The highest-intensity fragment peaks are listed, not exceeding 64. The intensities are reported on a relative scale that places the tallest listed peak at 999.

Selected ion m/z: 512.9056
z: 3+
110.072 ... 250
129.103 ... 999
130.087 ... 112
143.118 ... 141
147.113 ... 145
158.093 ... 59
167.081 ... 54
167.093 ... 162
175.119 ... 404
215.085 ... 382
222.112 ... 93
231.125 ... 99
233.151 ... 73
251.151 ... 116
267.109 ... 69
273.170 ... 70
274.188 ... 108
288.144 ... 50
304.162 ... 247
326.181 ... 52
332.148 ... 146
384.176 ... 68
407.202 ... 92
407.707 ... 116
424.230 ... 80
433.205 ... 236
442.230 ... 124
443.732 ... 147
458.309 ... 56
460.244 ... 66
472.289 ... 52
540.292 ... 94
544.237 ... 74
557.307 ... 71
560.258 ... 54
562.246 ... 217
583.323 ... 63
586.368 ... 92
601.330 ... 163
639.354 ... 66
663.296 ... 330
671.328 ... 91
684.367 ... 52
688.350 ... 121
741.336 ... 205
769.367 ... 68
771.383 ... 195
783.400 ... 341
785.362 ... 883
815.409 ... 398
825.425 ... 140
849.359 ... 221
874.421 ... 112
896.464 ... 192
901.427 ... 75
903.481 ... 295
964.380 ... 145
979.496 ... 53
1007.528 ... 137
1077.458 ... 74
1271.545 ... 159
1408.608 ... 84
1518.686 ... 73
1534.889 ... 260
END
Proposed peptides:
- KHH[Carbamidomethyl]LDGETEEER (low)
- KH[Carbamidomethyl]HLDGETEEER (very low)
The site of the modification is ambiguous.
Organism: Mus musculus
Peaks accounted for for the first candidate:
y1	175.119
y5	663.296
immonium H	110.072
y2	304.162
y3	433.205
y7	849.359
y4	562.246
y10	1271.545
y5^2	332.148
y8	964.380
b3-H2O	442.230
b5	688.350
b7	874.421
b3-NH3^2	222.112
b5-NH3	671.328
y11	1408.608
y9	1077.458
y4-H2O	544.237
b3	460.244
y1-NH3	158.093
HH[Carbamidomethyl]LD internal	560.258

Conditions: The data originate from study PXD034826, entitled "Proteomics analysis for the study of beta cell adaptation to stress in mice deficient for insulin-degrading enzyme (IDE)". The sample was sourced from Mus musculus. Sample conditions: strain: NOD; material: pancreatic islets. The digest was prepared with trypsin. Acquisition instrument: timsTOF. Multiply charged fragments may be listed at their singly charged m/z, since the data were charge-deconvoluted.